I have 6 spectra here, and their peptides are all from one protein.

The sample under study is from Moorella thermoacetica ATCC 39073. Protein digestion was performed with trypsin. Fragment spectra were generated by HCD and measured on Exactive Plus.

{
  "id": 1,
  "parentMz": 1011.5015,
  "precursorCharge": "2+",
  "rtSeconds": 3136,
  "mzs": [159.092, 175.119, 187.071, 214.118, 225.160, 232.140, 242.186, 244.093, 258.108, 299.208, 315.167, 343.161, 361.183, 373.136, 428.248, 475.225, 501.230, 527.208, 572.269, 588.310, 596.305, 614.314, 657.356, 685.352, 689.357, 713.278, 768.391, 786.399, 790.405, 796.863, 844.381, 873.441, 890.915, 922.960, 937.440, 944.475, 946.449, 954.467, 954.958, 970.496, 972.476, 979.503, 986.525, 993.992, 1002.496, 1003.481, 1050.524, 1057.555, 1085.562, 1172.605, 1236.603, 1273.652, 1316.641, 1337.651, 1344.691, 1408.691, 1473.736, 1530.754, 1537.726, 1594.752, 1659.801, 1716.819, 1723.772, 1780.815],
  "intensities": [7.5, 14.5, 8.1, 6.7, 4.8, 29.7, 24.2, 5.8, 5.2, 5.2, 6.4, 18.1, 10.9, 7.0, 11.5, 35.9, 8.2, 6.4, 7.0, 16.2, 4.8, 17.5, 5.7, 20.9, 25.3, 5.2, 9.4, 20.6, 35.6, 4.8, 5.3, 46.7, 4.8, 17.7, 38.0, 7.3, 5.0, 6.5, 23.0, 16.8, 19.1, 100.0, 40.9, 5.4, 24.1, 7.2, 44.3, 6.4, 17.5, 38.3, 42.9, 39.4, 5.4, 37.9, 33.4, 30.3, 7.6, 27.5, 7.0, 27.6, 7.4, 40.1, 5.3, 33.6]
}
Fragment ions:
mz,ion
159.092,imm. W
175.119,y(1)
187.071,GE internal
225.160,b(2)-NH3
232.140,y(2)
242.186,b(2)
244.093,NE internal
258.108,GEA internal
299.208,b(3)
315.167,KGE internal
361.183,y(3)
373.136,GEGE internal
428.248,b(4)
475.225,y(4)
588.310,y(5)
596.305,b(6)-H2O
614.314,b(6)
657.356,a(7)
685.352,b(7)
689.357,y(6)
768.391,b(8)-H2O
786.399,b(8)
790.405,y(7)
873.441,y(8)-CH4SO
890.915,y(16)^2
922.960,y(17)-CH4SO^2
937.440,y(8)
946.449,y(17)-NH3^2
954.467,b(9)-H2O
954.958,y(17)^2
972.476,b(9)
979.503,prec-CH4SO^2
986.525,y(9)-CH4SO
1002.496,prec-H2O^2
1050.524,y(9)
1085.562,b(10)
1172.605,y(10)-CH4SO
1236.603,y(10)
1273.652,y(11)-CH4SO
1337.651,y(11)
1344.691,y(12)-CH4SO
1408.691,y(12)
1473.736,y(13)-CH4SO
1530.754,b(14)-NH3
1537.726,y(13)
1594.752,y(14)
1659.801,y(15)-CH4SO
1716.819,y(16)-CH4SO
1780.815,y(16)
First choice: LKGEGEATWLM(+15.99)TTINEGR
Confidence: 0.99

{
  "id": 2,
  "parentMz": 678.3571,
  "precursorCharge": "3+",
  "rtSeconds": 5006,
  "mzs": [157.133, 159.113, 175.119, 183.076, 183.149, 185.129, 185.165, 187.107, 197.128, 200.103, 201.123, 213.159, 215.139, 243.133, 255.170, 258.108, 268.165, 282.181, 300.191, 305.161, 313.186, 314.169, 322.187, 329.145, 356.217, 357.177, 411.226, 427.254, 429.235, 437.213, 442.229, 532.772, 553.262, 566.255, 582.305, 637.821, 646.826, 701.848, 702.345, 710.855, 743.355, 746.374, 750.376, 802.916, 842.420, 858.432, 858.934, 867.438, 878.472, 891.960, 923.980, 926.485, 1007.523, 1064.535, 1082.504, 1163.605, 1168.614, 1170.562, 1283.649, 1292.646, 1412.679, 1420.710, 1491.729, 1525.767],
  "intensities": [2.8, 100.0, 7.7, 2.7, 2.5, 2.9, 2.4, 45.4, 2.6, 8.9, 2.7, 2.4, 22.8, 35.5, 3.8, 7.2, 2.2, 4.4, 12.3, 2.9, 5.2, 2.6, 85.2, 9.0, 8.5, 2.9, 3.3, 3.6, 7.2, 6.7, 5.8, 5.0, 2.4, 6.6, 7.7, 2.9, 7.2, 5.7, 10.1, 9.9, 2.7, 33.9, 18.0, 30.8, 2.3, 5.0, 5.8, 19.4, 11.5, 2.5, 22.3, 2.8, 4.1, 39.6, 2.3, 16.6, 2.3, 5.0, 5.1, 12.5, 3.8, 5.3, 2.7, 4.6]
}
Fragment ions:
mz,ion
157.133,LA-CO internal
159.113,a(2)
175.119,y(1)
185.129,LA internal
185.165,VL-CO internal
187.107,b(2)
200.103,AQ internal
213.159,VL internal
215.139,LE-CO internal
243.133,LE internal
258.108,QE internal
282.181,b(3)-H2O
300.191,b(3)
305.161,y(2)-NH3
313.186,LAQ internal
314.169,ELA internal
322.187,y(2)
329.145,AQE internal
356.217,LEL internal
357.177,QEV internal
411.226,b(4)-H2O
427.254,LELA internal
429.235,b(4)
437.213,y(3)
442.229,ELAQ internal
532.772,y(9)^2
566.255,y(4)
582.305,y(10)^2
637.821,y(11)-H2O^2
646.826,y(11)^2
701.848,y(12)-H2O^2
702.345,y(12)-NH3^2
710.855,y(12)^2
746.374,y(13)^2
750.376,y(6)
802.916,y(14)^2
858.432,y(15)-H2O^2
858.934,y(15)-H2O^2 iso1
867.438,y(15)^2
878.472,y(7)
923.980,y(16)^2
1007.523,y(8)
1064.535,y(9)
1163.605,y(10)
1292.646,y(11)
1420.710,y(12)
1491.729,y(13)
First choice: SVLELAQEVGEKALEDFR
Confidence: 0.99

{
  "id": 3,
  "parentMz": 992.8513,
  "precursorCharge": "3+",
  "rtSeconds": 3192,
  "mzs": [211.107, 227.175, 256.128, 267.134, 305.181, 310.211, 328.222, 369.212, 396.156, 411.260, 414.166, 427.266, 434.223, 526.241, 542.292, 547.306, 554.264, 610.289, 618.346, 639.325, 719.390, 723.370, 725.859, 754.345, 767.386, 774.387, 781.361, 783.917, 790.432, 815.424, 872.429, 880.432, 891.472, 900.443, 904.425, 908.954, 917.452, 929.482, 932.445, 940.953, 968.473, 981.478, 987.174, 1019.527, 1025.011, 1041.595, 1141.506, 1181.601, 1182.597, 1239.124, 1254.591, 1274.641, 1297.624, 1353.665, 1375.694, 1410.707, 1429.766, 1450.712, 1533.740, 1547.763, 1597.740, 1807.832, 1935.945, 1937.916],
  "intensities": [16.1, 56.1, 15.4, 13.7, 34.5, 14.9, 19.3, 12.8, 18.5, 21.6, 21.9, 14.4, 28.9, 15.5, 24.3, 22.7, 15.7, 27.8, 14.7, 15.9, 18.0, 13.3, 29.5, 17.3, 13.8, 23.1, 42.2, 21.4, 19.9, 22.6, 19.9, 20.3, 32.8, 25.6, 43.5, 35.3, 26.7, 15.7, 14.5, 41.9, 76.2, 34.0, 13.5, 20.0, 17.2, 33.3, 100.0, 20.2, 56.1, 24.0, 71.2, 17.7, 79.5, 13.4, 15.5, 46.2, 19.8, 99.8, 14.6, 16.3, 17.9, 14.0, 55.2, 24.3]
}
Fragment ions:
mz,ion
227.175,b(2)
305.181,y(3)
310.211,b(3)-H2O
328.222,b(3)
411.260,b(4)-H2O
427.266,NAKI internal
434.223,y(4)
526.241,PGAYH internal
547.306,y(5)
618.346,y(6)
639.325,PGAYHI internal
719.390,y(7)
774.387,y(14)^2
783.917,b(15)^2
790.432,y(8)
891.472,y(9)
917.452,y(26)^3
968.473,y(18)^2
987.174,prec-NH3^3
1019.527,y(10)
1025.011,y(19)^2
1041.595,b(10)
1181.601,y(22)^2
1182.597,y(11)
1239.124,y(23)^2
1274.641,y(24)^2
1297.624,y(12)
1375.694,y(26)^2
1410.707,y(13)
1429.766,b(14)
1547.763,y(14)
1935.945,y(18)
First choice: IITTADNAKIPGAYHIDYQTATAIESAK
Confidence: 0.99

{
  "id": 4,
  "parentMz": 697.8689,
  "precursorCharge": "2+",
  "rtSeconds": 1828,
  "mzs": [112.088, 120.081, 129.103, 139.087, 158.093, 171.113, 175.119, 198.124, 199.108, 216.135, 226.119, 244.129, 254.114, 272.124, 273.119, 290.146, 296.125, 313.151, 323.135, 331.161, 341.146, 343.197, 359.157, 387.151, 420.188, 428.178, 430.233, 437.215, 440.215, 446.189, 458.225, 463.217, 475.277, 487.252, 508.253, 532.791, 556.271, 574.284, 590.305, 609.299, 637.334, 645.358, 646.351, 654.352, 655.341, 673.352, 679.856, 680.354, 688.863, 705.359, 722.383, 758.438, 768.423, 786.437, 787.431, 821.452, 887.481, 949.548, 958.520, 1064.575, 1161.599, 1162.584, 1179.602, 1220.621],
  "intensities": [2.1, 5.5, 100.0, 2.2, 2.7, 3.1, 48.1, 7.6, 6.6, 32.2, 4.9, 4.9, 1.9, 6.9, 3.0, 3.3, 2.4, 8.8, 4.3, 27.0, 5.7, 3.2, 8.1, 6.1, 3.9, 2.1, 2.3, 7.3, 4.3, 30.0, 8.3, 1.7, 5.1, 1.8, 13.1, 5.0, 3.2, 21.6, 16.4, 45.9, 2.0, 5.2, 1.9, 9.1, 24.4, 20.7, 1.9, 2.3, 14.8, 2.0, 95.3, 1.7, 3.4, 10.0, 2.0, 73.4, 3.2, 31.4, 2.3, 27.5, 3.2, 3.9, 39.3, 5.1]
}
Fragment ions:
mz,ion
112.088,imm. R-NH3
120.081,imm. F
158.093,y(1)-NH3
175.119,y(1)
198.124,b(2)-H2O
199.108,b(2)-NH3
216.135,b(2)
244.129,KD internal
273.119,y(2)-NH3
290.146,y(2)
313.151,b(3)-H2O
331.161,b(3)
343.197,DKV internal
359.157,KDD internal
420.188,y(3)-NH3
428.178,b(4)-H2O
437.215,y(3)
446.189,b(4)
458.225,DDKV internal
475.277,y(8)^2
487.252,KDDK internal
508.253,y(4)
532.791,y(9)^2
556.271,b(5)-H2O
574.284,b(5)
590.305,y(10)^2
609.299,y(5)
645.358,a(6)
654.352,y(11)^2
655.341,b(6)-H2O
673.352,b(6)
688.863,prec-H2O^2
705.359,y(6)-NH3
722.383,y(6)
758.438,a(7)
768.423,b(7)-H2O
786.437,b(7)
821.452,y(7)
887.481,b(8)
949.548,y(8)
958.520,b(9)
1064.575,y(9)
1161.599,y(10)-H2O
1162.584,y(10)-NH3
1179.602,y(10)
1220.621,b(11)
First choice: SKDDKVITAFDR
Confidence: 0.99

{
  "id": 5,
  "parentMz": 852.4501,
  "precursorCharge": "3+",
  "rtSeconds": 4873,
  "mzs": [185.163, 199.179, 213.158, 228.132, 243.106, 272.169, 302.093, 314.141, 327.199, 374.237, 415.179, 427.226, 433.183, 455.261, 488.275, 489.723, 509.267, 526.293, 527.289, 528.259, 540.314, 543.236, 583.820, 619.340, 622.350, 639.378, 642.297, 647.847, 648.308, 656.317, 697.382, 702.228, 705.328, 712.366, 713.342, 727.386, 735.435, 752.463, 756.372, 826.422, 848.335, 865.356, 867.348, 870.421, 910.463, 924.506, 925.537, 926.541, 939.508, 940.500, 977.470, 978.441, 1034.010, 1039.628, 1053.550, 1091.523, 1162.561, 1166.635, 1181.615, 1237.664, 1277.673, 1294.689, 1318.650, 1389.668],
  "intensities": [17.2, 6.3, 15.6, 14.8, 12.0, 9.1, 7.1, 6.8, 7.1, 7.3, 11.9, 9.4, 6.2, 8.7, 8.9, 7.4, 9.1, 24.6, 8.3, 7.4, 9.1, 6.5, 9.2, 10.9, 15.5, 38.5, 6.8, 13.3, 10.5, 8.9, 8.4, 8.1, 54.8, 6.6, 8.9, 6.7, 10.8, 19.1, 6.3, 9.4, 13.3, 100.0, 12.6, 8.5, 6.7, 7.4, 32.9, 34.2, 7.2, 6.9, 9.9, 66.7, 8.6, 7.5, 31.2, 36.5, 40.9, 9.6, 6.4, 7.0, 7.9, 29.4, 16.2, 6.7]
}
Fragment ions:
mz,ion
185.163,a(2)
213.158,b(2)
228.132,LN internal
243.106,NQ internal
302.093,DGE internal
314.141,NQA internal
327.199,b(3)
374.237,y(3)
415.179,LDGE internal
427.226,LNQA internal
433.183,y(7)^2
455.261,b(4)
488.275,y(4)
489.723,y(8)^2
509.267,b(5)-NH3
526.293,b(5)
622.350,b(6)-NH3
639.378,b(6)
648.308,y(5)
705.328,y(6)
735.435,b(7)-NH3
752.463,b(7)
848.335,y(7)-NH3
865.356,y(7)
924.506,b(9)
978.441,y(8)
1053.550,b(10)
1091.523,y(9)
1162.561,y(10)
1166.635,b(11)
1237.664,b(12)
1277.673,b(13)-NH3
1294.689,b(13)
1318.650,y(12)
First choice: VLNQAILDGELAGVALIC(+57.02)GC(+57.02)NNLK
Confidence: 0.99

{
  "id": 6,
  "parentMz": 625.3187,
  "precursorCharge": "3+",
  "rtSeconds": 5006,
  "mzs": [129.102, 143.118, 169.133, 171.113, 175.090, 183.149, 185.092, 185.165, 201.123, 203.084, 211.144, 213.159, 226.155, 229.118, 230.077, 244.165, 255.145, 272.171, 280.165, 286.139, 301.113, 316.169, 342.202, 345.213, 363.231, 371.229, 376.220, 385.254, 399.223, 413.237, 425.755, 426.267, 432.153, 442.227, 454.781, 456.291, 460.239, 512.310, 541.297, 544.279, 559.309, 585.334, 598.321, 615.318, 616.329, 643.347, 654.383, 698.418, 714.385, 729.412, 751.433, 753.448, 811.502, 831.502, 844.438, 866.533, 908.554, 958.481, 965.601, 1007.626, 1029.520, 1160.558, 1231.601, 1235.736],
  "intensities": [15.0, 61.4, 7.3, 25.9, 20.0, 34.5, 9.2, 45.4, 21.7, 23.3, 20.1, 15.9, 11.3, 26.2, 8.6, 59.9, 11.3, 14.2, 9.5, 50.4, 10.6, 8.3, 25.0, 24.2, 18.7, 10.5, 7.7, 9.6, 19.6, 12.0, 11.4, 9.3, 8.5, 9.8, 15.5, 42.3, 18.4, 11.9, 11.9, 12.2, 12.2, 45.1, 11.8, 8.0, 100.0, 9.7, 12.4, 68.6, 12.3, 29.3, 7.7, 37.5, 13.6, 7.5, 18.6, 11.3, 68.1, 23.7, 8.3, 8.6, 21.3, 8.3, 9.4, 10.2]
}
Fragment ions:
mz,ion
129.102,y(1)-H2O
143.118,a(2)
171.113,b(2)
175.090,MA-CO internal
201.123,DL-CO internal
203.084,MA internal
226.155,y(2)-H2O
229.118,DL internal
230.077,ND internal
244.165,y(2)
286.139,b(3)
301.113,AND internal
316.169,LMA internal
342.202,DLL internal
345.213,y(3)
371.229,a(4)
399.223,b(4)
432.153,MAND internal
442.227,y(4)-H2O
460.239,y(4)
512.310,b(5)
541.297,y(5)-H2O
559.309,y(5)
598.321,y(6)-H2O
616.329,y(6)
643.347,b(6)
714.385,b(7)
729.412,y(7)
844.438,y(8)
958.481,y(9)
1029.520,y(10)
1160.558,y(11)
1231.601,y(12)
First choice: AVDLLMAMANDLGVDTPK
Confidence: 0.99
Apparently also in the isolation window: LVPSIKDIVPILEALPR/3 at m/z 625.06, with b(2) 213.159, y(2) 272.171, y(3) 385.254, y(4) 456.291, y(5) 585.334, y(6) 698.418, b(7) 753.448, y(7) 811.502, b(8) 866.533, y(8) 908.554, b(9) 965.601, y(9) 1007.626, y(11) 1235.736

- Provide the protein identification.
  Carbon monoxide dehydrogenase/acetyl-CoA synthase subunit beta (P27989).

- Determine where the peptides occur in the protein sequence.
  SKDDKVITAFDR (40-51), SVLELAQEVGEKALEDFR (158-175), LKGEGEATWLMTTINEGR (177-194), IITTADNAKIPGAYHIDYQTATAIESAK (371-398), VLNQAILDGELAGVALICGCNNLK (451-474), AVDLLMAMANDLGVDTPK (556-573).

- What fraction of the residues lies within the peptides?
  118 of the 674 residues, or 18%.